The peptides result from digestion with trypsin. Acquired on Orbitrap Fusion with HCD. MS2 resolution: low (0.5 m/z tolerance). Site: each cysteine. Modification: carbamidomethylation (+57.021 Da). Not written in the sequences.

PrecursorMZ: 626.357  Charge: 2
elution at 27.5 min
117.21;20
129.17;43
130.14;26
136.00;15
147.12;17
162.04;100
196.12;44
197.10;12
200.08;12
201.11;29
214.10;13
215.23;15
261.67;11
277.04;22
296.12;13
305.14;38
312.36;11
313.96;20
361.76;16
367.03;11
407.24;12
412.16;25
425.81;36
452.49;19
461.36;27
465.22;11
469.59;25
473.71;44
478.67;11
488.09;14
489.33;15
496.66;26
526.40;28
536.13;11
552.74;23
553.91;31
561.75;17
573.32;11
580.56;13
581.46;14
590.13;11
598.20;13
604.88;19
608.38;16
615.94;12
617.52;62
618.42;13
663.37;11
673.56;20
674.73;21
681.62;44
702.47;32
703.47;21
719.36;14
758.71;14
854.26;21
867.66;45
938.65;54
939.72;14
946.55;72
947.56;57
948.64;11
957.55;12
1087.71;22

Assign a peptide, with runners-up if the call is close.
EALAGEPRPLAK
Assignment confidence: firm, 99%

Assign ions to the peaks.
147.12  y(1)+
681.62  y(6)+
867.66  y(8)+
938.65  y(9)+
526.40  y(10)++
201.11  b(2)+
129.17  y(1)-H2O+
296.12  b(3)-H2O+
1087.71  b(11)-H2O+
617.52  precursor-H2O++
939.72  y(9)+ isotope